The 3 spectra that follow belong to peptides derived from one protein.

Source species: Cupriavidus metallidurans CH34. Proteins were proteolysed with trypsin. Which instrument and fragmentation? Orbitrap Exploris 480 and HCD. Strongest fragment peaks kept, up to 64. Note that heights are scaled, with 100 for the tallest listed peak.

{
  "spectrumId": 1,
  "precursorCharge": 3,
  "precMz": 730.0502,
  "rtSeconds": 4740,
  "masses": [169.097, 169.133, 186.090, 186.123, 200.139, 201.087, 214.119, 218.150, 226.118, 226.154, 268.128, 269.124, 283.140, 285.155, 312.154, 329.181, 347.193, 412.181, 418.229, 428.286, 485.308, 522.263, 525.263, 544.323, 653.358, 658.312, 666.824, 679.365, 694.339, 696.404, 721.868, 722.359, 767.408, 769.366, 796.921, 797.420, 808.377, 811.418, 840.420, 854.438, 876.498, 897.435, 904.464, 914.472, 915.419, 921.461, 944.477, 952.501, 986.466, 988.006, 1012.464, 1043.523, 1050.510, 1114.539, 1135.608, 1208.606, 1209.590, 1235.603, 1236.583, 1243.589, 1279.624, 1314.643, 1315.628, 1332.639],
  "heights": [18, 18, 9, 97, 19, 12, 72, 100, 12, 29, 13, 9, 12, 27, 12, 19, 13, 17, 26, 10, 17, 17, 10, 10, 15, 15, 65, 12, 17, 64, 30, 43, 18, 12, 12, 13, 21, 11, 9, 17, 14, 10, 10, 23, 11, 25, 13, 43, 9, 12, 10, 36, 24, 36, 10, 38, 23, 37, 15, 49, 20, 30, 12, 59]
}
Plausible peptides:
1) NVAPVDVSRDPLNDPNGPLAK (confidence 99%)
Identified fragments: 218.150 -> y2, 186.123 -> a2, 214.119 -> b2, 696.404 -> y7, 952.501 -> y18^2+, 285.155 -> b3, 200.139 -> y2-H2O, 485.308 -> y5, 854.438 -> y16^2+, 797.420 -> y15^2+ isotope, 268.128 -> b3-NH3, 312.154 -> internal PVD, 988.006 -> y19^2+, 796.921 -> y15^2+, 428.286 -> y4, 1135.608 -> y11, 269.124 -> internal PNG

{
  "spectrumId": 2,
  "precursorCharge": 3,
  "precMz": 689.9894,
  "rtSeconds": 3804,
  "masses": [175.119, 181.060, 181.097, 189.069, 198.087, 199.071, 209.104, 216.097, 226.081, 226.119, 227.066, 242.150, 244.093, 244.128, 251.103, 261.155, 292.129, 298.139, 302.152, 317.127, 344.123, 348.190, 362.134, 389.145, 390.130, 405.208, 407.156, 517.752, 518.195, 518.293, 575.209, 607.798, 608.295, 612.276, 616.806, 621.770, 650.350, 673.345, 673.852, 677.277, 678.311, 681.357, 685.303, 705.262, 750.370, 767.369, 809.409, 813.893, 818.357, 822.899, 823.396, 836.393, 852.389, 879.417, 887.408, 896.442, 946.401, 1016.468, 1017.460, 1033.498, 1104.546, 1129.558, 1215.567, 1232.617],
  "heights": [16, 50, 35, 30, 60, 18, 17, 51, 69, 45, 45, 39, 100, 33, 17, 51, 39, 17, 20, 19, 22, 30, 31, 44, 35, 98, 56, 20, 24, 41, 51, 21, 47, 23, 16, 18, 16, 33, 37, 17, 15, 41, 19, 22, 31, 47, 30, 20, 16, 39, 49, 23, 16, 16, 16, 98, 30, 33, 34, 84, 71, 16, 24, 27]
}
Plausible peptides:
1) QDYQGMLQAHSQYLGSNK (confidence 99%)
Identified fragments: 244.093 -> b2, 896.442 -> y8, 405.208 -> y4, 1033.498 -> y9, 1104.546 -> y10, 226.081 -> b2-H2O, 407.156 -> b3, 575.209 -> b5-NH3, 216.097 -> a2, 261.155 -> y2, 823.396 -> y15-NH3^2+ isotope, 767.369 -> y14^2+, 608.295 -> y11-NH3^2+, 227.066 -> b2-NH3, 389.145 -> b3-H2O, 518.293 -> y5, 681.357 -> y6, 292.129 -> internal YQ, 242.150 -> internal LQ, 822.899 -> y15-NH3^2+, 673.852 -> y12^2+ isotope, 390.130 -> b3-NH3, 1017.460 -> b9-H2O, 673.345 -> y12^2+, 244.128 -> y2-NH3, 1016.468 -> y9-NH3, 189.069 -> internal GM, 946.401 -> b8-H2O, 809.409 -> y7, 348.190 -> y3, 1232.617 -> y11, 1215.567 -> y11-NH3, 518.195 -> b4-NH3, 705.262 -> b6-H2O, 607.798 -> y11-H2O^2+, 302.152 -> internal GML, 685.303 -> b12-H2O^2+, 317.127 -> internal QGM, 621.770 -> b11-NH3^2+, 209.104 -> internal AH, 879.417 -> y8-NH3, 616.806 -> y11^2+, 818.357 -> b7-H2O, 852.389 -> b15-NH3^2+

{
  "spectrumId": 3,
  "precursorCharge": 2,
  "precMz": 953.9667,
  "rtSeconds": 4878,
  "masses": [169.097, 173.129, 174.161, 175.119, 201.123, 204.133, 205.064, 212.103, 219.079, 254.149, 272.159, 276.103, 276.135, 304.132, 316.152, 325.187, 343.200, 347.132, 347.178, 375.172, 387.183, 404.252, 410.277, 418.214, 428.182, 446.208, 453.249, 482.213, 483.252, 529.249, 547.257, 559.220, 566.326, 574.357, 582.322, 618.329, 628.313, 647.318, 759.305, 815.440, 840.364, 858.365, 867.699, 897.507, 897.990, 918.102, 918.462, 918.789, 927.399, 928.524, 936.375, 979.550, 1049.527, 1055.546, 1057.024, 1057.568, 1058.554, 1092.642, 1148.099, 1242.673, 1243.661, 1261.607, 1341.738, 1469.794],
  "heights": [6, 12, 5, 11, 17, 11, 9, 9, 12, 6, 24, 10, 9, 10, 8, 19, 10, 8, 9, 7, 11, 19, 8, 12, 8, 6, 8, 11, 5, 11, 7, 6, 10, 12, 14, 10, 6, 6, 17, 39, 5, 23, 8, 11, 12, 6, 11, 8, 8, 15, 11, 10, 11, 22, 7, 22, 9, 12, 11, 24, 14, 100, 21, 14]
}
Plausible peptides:
1) SLAAM[+15.9949]GVPDSQMEAVSLGK (confidence 99%)
Identified fragments: 1261.607 -> y12, 272.159 -> b3, 325.187 -> b4-H2O, 404.252 -> y4, 201.123 -> b2, 582.322 -> b7-CH4SO, 574.357 -> y6, 173.129 -> a2, 1049.527 -> y10, 204.133 -> y2, 529.249 -> b6-H2O, 276.103 -> internal AM[+15.9949]G, 343.200 -> b4, 304.132 -> internal M[+15.9949]GV, 547.257 -> b6, 375.172 -> internal AM[+15.9949]GV, 628.313 -> b7-H2O, 254.149 -> b3-H2O, 559.220 -> internal PDSQM, 483.252 -> b6-CH4SO

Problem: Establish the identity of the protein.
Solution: Peptidoglycan-associated lipoprotein (pal, Q1LJX9).

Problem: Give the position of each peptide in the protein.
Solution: NVAPVDVSRDPLNDPNGPLAK (44-64), QDYQGMLQAHSQYLGSNK (78-95), SLAAMGVPDSQMEAVSLGK (128-146).

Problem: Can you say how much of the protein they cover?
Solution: They cover 34% of the protein, 58 of its 169 residues.